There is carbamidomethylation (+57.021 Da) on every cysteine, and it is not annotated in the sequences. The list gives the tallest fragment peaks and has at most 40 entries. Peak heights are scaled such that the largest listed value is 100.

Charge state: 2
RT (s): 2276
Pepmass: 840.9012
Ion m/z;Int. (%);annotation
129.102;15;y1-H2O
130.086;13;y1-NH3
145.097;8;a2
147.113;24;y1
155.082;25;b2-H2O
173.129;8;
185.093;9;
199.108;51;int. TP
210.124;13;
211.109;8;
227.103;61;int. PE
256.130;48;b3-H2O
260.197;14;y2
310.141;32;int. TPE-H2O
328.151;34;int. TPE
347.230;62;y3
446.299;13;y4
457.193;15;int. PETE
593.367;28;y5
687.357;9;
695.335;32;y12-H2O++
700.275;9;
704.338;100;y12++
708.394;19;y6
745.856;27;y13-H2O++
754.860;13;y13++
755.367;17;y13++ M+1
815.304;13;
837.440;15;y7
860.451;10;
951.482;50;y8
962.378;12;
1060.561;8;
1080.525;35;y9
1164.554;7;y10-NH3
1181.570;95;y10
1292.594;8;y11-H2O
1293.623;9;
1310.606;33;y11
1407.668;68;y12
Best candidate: ATTPETENEDFVSLK (firm)
PTMs: none
Molecular formula: C72H113N17O29
Theoretical neutral mass: 1679.7890 Da
Error: -0.7 ppm
Matched intensity: 90%
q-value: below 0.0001
From protein: Pyridoxal phosphate homeostasis protein (FUG_LOCUS258091, A0A2H3HD33)
Residues the ladder does not order: A1-T2

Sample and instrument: The biological source of the sample is Fusarium graminearum. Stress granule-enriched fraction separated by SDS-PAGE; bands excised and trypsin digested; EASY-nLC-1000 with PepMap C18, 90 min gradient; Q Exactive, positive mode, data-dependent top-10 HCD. Recorded for this sample: extract: stress granule-enriched fraction. Enzyme used for proteolysis: trypsin. The measurements were made on Q Exactive.